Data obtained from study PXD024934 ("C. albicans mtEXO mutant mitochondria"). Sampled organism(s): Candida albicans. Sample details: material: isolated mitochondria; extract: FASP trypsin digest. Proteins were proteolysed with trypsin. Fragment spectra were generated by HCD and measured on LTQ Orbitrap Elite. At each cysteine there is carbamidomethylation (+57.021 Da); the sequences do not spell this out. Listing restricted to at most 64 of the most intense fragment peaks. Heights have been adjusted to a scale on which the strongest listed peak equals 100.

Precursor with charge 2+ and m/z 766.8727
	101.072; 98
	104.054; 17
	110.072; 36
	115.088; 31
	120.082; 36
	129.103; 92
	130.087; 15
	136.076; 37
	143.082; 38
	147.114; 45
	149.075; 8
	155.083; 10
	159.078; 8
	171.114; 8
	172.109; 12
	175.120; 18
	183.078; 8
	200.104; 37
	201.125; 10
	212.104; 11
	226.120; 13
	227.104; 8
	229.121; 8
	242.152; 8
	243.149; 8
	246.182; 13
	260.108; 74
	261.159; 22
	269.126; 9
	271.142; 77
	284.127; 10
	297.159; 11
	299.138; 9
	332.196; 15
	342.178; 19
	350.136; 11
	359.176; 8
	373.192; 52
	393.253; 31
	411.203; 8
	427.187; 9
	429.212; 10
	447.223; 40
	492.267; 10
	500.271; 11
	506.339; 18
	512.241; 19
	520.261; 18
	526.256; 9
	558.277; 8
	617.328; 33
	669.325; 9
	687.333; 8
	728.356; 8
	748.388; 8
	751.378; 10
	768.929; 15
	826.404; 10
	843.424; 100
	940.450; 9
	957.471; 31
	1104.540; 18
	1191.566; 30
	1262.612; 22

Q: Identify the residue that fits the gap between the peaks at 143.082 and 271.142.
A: The spacing comes out at 128.060. That corresponds to glutamine (Q), residue mass 128.059.

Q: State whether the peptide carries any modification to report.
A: No, none to report.

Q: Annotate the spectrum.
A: 101.072 is immonium Q, 115.088 is a2, 120.082 is immonium F, 129.103 is y1-H2O, 130.087 is y1-NH3, 143.082 is b2, 147.114 is y1, 159.078 is internal-AS, 171.114 is internal-GI, 172.109 is internal-AQ-CO, 200.104 is internal-AQ, 201.125 is internal-ID-CO, 212.104 is internal-NP, 227.104 is internal-PE, 229.121 is internal-ID, 243.149 is a3, 261.159 is y2, 271.142 is b3, 284.127 is internal-PEG, 332.196 is y3, 342.178 is b4, 359.176 is internal-FNP, 411.203 is b5-H2O, 429.212 is b5, 447.223 is y4, 512.241 is internal-PEGID, 558.277 is b6-H2O, 617.328 is y6, 728.356 is y7-H2O, 826.404 is y8-NH3, 843.424 is y8, 940.450 is y9-NH3, 957.471 is y9, 1104.540 is y10, 1191.566 is y11, 1262.612 is y12

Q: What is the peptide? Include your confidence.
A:
  AAQASFNPEGIDANK, almost certain